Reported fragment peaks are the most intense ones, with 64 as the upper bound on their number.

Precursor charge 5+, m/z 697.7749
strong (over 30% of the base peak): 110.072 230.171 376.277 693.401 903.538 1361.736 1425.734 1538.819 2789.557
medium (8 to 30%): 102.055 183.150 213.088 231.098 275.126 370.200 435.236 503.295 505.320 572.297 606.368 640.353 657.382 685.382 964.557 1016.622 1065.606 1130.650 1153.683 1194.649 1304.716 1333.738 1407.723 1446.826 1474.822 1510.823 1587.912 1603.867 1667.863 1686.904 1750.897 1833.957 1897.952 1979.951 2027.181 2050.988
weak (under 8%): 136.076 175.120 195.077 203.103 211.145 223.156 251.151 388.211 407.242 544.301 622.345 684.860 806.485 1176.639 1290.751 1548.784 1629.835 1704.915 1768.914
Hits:
* [TMT6plex]-M[Oxidation]ETK[TMT6plex]TESSGIETEPTVHHLPLSTEK[TMT6plex] - confident, 99%
PTMs: a TMT 6/10/11-plex tag on the N-terminus, oxidation on M1, a TMT 6/10/11-plex tag on K4 and a TMT 6/10/11-plex tag on K25
Monoisotopic mass: 3483.8376 Da
Precursor error: +0.2 ppm
Intensity explained: 81%
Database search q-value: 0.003
From protein: Band 4.1-like protein 3 (EPB41L3, Q9Y2J2)
Position in protein: 826-850
Residues whose order the peaks leave open: M1-K4, P14-V16
Assigned peaks: 1425.734 b9; 903.538 y6; 1361.736 b9-CH4SO; 110.072 imm. H; 376.277 y1; 1538.819 b10; 693.401 y4; 230.171 tag ion; 102.055 imm. E; 1587.912 y12; 1667.863 b11; 505.320 y2; 685.382 internal PTVHHL; 1603.867 b11-CH4SO; 1474.822 b10-CH4SO; 606.368 y3; 1194.649 b6; 572.297 internal PTVHH; 1016.622 y7; 964.557 b4; 1750.897 b12-H2O; 1407.723 b9-H2O; 1510.823 a10; 183.150 internal LP-CO; 275.126 internal HH; 1153.683 y8; 213.088 internal ET-H2O; 435.236 internal PTVH; 1304.716 b8-CH4SO; 1130.650 b6-CH4SO; 1897.952 b13; 1833.957 b13-CH4SO; 1065.606 b5; 231.098 internal ET; 251.151 internal HL; 1290.751 y9; 1704.915 b12-CH4SO; 684.860 b8^2; 203.103 internal ET-CO; 1768.914 b12; 806.485 y5; 388.211 internal HHL; 211.145 internal LP; 1176.639 b6-H2O; 223.156 internal HL-CO

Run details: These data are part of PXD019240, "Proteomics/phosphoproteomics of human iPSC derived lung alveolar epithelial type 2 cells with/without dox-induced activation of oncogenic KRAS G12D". The sample was sourced from Homo sapiens. Sample details: strain: iPSC line with NKX2-1 GFP and SFTPC tdTomato reporters; material: iPSC-derived alveolar epithelial type 2 cells; genotype: doxycycline-inducible KRAS G12D in AAVS1; extract: whole proteome; tmt mix: doxycycline vs vehicle. Proteins were digested with trypsin. Spectrometer: Q Exactive HF-X. Peaks come from MaxQuant's processed lists, in which most multiply charged fragments are given as 1+.